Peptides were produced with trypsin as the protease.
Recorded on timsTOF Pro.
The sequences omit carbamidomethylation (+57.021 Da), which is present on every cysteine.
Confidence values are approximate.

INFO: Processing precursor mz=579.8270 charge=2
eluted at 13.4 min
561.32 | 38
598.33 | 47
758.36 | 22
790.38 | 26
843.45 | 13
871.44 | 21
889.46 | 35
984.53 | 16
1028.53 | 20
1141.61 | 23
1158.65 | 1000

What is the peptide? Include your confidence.
LRVNDCILR [confident]

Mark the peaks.
y4 (561.32); y6 (790.38); y7 (889.46); b5 (598.33); b6 (758.36); b7 (871.44); b8 (984.53); y8-NH3 (1028.53); a7 (843.45); parent (1158.65)

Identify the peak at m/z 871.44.
The ion b7 gives the peak at m/z 871.44; it corresponds to the first 7 residues (LRVNDCI), charge 1+.

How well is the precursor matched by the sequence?
m/z calculated: 579.8242. Resulting error: +4.8 ppm.

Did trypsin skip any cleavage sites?
Yes, 1: after R2.

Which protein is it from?
Disks large homolog 2 (Dlg2, Q91XM9), residues 144 to 152 (other genes whose proteins hold it: 1).